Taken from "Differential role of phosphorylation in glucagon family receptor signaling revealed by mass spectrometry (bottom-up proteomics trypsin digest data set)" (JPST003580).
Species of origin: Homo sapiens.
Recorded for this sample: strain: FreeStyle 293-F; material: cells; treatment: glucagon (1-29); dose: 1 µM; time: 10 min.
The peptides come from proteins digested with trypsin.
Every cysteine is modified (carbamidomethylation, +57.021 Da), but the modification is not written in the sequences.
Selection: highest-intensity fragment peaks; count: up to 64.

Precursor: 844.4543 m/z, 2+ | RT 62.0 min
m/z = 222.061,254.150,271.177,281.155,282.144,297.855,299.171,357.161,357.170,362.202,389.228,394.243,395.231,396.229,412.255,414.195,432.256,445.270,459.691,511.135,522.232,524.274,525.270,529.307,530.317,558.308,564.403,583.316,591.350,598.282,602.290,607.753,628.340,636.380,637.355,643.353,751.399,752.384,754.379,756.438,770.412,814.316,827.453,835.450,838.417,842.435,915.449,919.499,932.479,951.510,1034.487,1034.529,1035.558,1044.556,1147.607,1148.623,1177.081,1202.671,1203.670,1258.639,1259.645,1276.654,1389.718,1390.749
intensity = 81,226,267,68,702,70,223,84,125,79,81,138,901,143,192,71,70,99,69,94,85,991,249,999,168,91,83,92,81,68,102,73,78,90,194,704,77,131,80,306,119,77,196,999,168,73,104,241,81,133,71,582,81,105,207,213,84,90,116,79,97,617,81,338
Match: no peptide assigned